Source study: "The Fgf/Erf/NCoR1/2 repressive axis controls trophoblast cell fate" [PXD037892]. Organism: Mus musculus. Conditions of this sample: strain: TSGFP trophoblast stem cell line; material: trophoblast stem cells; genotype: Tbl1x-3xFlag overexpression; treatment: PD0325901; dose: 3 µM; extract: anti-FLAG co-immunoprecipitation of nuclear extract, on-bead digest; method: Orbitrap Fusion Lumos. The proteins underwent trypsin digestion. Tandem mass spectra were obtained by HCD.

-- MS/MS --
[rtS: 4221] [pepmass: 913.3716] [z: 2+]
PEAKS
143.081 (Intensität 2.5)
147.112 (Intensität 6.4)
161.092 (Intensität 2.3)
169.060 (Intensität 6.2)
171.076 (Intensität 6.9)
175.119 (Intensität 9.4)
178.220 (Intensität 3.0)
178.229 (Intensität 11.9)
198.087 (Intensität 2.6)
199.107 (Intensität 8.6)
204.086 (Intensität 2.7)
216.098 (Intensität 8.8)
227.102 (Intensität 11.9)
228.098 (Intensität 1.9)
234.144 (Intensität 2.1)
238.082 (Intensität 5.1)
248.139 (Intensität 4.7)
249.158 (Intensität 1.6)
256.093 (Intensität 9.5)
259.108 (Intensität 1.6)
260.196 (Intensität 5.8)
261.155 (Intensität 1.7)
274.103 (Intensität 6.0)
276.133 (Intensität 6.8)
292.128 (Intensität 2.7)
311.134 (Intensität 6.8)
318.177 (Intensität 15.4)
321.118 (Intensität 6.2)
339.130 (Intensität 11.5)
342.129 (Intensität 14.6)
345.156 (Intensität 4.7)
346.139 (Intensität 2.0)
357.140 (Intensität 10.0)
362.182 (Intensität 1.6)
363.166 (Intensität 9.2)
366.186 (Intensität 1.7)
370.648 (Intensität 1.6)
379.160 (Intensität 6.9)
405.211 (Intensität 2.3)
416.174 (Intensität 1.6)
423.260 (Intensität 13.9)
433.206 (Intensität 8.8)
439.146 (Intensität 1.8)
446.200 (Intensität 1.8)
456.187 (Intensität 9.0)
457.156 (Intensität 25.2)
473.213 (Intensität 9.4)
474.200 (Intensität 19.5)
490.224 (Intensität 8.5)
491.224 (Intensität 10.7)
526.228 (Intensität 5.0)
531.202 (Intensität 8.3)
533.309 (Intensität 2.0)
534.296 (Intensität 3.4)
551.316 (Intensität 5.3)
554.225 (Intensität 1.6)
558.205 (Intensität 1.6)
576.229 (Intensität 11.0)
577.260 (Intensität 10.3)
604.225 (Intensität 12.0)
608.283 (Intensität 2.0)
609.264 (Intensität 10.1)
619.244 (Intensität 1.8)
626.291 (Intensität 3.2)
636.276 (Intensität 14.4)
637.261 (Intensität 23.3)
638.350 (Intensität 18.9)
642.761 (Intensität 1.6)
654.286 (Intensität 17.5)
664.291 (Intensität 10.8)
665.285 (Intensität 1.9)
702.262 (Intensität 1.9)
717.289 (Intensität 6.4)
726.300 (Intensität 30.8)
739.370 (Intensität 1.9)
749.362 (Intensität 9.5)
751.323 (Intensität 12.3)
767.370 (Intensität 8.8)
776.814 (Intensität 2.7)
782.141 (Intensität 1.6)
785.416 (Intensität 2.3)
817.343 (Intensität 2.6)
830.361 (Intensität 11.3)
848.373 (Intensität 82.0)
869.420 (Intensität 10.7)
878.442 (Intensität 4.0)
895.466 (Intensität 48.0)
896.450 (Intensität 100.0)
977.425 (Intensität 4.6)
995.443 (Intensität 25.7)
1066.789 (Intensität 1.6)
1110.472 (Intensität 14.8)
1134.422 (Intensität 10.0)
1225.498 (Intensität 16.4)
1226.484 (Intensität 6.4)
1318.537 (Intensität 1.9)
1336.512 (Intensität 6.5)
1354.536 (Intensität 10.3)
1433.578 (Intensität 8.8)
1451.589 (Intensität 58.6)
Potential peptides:
- EGSTPEDDFPSSSGN(+0.98)GNK (confident, 99%)
Molecular formula: C73H108N20O35; Monoisotopic mass: 1824.7286 Da; Precursor mass error: +0.0 ppm; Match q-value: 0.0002; Precursor neutral mass: 1824.729 Da; Residues the ladder does not order: E1-S3
Matched peaks: y9+ 848.37 | y14+ 1451.59 | y14++ 726.30 | y10+ 995.44 | internal-PEDD 457.16 | y12+ 1225.50 | y3+ 318.18 | y11+ 1110.47 | internal-PED 342.13 | y8+ 751.32 | internal-PEDDF 604.23 | y9-H2O+ 830.36 | y7+ 664.29 | y13+ 1354.54 | y6+ 577.26 | b4-H2O+ 357.14 | b3-H2O+ 256.09 | y14-H2O+ 1433.58 | y4+ 433.21 | y5+ 490.22 | internal-PSSSGN(+0.98) 531.20 | b13+ 1336.51 | y1+ 147.11 | y14-H2O++ 717.29 | b2-H2O+ 169.06 | b3+ 274.10 | y10-H2O+ 977.43 | y15++ 776.81 | y2+ 261.16 | y4-NH3+ 416.17